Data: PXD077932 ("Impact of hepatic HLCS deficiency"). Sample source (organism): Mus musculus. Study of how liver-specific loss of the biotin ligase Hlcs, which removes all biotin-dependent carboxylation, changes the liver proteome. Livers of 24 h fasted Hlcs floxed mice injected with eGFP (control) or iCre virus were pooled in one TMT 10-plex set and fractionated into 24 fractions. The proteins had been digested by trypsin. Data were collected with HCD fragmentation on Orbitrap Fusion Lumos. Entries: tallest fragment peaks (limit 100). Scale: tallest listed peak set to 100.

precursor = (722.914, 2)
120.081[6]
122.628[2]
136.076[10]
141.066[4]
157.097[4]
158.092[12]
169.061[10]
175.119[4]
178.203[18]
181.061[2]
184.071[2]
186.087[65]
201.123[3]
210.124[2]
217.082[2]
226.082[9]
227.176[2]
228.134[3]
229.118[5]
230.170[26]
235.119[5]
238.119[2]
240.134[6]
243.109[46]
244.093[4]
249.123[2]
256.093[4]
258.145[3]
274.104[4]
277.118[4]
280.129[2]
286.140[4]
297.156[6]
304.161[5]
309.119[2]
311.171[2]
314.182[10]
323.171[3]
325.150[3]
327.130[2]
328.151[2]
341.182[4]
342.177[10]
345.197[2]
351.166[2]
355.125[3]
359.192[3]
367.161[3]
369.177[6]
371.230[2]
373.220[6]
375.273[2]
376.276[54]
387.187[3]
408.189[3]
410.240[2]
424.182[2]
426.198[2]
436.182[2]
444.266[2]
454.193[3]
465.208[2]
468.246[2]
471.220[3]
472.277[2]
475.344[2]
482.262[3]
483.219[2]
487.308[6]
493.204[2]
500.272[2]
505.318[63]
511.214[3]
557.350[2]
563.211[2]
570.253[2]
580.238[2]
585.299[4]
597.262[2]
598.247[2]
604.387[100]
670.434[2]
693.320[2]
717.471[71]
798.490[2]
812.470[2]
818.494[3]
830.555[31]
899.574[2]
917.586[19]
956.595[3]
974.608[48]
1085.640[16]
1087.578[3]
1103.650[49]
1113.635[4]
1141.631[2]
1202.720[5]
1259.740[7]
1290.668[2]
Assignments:
  157.10 int GV
  158.09 a2
  169.06 b2-NH3
  186.09 b2
  201.12 int SL
  226.08 b3-NH3
  227.18 int LI
  228.13 int AGV
  229.12 int VE
  230.17 tag ion
  240.13 int GSL-H2O
  243.11 b3
  256.09 int EGS-H2O
  258.15 int GSL
  274.10 int EGS
  286.14 int GVE
  314.18 a4
  325.15 b4-NH3
  342.18 b4
  371.23 int GSLI
  376.28 y1
  387.19 int EGSL
  454.19 b5-NH3
  471.22 b5
  487.31 y2-H2O
  505.32 y2
  511.21 b6-NH3
  597.26 b7-H2O
  598.25 b7-NH3
  604.39 y3
  717.47 y4
  830.56 y5
  899.57 y6-H2O
  917.59 y6
  956.60 y7-H2O
  974.61 y7
  1085.64 y8-H2O
  1103.65 y8
  1202.72 y9
  1259.74 y10
Match: NAGVEGSLIVEK(tmt)
Confidence in the match: almost certain
Alternative assignments: nothing close
Mods: a TMT 6/10/11-plex tag on K12; Share of listed intensity explained: 80%; Bond coverage: 10 of 11; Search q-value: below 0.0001; Residues whose order the peaks leave open: N1-A2